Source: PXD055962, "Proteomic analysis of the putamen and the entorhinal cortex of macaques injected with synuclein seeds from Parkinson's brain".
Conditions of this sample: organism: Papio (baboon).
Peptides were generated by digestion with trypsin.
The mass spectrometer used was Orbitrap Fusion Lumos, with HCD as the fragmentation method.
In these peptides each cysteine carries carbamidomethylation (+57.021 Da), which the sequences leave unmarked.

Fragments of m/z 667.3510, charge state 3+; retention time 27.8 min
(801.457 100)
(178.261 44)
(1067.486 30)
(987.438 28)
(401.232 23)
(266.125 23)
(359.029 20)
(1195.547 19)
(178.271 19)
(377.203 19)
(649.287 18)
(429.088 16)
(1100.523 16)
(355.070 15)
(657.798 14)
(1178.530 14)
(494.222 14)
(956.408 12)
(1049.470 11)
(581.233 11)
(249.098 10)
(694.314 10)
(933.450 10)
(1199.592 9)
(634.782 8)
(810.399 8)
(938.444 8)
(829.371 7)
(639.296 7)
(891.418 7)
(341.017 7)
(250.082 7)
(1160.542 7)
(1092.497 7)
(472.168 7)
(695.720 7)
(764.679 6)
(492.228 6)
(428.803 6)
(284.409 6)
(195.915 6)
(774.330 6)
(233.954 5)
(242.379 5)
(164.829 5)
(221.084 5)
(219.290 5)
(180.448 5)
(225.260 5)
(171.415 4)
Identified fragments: 801.457 y7, 401.232 y7^2+, 987.438 b10, 494.222 b10^2+, 1100.523 b11 +L, 1199.592 b12 +V
Ranking:
1. GTSGTKEDPNLVPSVTNKR (about even)
Measured neutral mass: 1999.031 Da